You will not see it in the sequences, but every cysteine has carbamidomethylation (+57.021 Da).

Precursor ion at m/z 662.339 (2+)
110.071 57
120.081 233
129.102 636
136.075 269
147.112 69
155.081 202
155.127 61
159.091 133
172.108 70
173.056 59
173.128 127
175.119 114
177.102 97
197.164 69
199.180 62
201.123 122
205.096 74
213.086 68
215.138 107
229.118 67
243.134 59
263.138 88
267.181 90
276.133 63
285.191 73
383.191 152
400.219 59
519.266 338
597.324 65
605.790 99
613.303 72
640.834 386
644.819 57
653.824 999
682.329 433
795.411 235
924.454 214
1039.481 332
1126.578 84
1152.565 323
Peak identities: 175.119 = y(1) +R; 519.266 = y(4) +GTW; 682.329 = y(5) +Y; 795.411 = y(6) +L; 924.454 = y(7) +E; 1039.481 = y(8) +D; 1152.565 = y(9) +L; 172.108 = b(1) +(carb)-K; 285.191 = b(2) +L; 400.219 = b(3) +D; 267.181 = b(2)-18; 383.191 = b(3)-17; 653.824 = parent-17^2; 201.123 = int. LD-28; 215.138 = int. EL-28; 229.118 = int. LD; 243.134 = int. EL; 136.075 = Y immonium; 159.091 = W immonium
Suggested sequence: (carb)-KLDELYGTWR - 0.99
PTMs: carbamylation on the N-terminus
Intensity explained: 61%
Bond coverage: 7 of 9
Protein match: Large ribosomal subunit protein uL4 (RPL4, P36578)
Residues: 259-268
Organism: Homo sapiens
Neutral mass: 1322.663 Da
Order not fixed by the main ion series: G7-W9

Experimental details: This one is from Homo sapiens. Experimental condition: material: cells; strain: 143B.TK- and its rho0 derivative (mixed); method: SILAC labelling, Q Exactive; silac mix: rho0 cells versus parental 143B.TK- cells; fraction: pH 6. Protein digestion was performed with trypsin. Fragmentation method: HCD.